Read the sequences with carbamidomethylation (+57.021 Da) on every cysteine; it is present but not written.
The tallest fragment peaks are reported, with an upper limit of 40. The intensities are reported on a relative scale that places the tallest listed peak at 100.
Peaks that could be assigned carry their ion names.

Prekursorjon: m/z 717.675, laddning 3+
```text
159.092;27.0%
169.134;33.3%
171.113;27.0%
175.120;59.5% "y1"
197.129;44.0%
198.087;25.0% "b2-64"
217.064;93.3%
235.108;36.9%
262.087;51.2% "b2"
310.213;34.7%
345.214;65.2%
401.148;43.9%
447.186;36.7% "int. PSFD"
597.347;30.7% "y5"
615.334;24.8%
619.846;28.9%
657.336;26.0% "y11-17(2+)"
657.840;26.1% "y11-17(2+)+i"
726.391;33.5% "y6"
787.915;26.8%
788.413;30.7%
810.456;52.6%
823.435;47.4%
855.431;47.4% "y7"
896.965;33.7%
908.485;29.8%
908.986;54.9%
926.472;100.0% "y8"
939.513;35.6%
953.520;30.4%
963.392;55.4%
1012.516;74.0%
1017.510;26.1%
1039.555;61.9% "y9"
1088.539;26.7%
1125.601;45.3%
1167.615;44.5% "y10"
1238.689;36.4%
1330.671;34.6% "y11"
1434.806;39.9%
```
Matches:
* M(+15.99)NPSFDLYQLAEEHTALR (0.99)
Chemical formula: C94H143N25O31S
Theoretical neutral mass: 2150.0103 Da
Cleavages seen: 9 of 17
From protein: Probable acyl-CoA dehydrogenase fadE25 (FRAAL1982, Q0RPA1)
Residues: 1-18
Protein's organism: Frankia alni

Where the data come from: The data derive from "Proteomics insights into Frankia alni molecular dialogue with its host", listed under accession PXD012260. Sample origin: Frankia alni ACN14a. The sample: strain: ACN14a. Digestion enzyme: trypsin. Spectra were acquired on Q Exactive.